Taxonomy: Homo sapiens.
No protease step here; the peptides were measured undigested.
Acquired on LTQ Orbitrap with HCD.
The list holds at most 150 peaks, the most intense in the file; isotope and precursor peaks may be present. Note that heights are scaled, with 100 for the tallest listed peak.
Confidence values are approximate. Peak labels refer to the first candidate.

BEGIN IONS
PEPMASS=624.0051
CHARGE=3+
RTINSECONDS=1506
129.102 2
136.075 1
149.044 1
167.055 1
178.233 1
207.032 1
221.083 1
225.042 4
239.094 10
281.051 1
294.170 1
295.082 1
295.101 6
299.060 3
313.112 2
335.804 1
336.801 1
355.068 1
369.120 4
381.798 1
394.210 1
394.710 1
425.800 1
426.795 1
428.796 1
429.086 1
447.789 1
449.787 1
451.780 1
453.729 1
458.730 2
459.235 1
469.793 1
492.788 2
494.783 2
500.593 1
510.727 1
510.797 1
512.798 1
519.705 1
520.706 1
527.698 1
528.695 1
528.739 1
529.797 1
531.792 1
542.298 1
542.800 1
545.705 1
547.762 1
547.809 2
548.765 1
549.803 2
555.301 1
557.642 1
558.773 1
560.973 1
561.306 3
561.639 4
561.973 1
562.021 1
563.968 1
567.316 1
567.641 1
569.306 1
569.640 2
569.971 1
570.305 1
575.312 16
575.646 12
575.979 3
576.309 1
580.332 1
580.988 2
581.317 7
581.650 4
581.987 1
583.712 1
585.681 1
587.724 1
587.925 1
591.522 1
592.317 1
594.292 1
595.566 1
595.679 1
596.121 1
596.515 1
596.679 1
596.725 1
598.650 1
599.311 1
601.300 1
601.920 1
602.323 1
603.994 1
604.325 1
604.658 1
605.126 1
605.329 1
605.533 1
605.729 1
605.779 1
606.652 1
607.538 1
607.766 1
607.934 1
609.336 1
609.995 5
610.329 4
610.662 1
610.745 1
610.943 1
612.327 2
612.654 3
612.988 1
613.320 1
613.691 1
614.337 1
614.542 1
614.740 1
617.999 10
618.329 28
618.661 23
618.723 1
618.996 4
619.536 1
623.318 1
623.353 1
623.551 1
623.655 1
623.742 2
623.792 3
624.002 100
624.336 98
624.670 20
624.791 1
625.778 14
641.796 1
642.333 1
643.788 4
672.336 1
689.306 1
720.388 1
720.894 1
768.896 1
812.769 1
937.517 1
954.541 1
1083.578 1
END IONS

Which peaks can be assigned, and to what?
y4++ at 294.170, y6++ at 394.210, y7++ at 458.730, y9++ at 558.773, y10++ at 594.292, y11++ at 672.336, y12+++ at 500.593, y14+++ at 580.988, b8 at 954.541, b9 at 1083.578, b9++ at 542.298, b11++ at 642.333, b12++ at 720.388, b8-NH3 at 937.517, b10-NH3++ at 569.306, prec-H2O+++ at 617.999, prec-NH3+++ at 618.329, prec+++ at 624.002, int(ERQR) at 570.305, y6++ isotope at 394.710, y7++ isotope at 459.235, b9++ isotope at 542.800, prec-NH3+++ isotope at 618.661, prec-NH3+++ 2nd isotope at 618.996, prec+++ isotope at 624.336, prec+++ 2nd isotope at 624.670, b12++ isotope at 720.894

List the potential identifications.
EKLRRAAEEAERQRQ
Est. probability: 0.99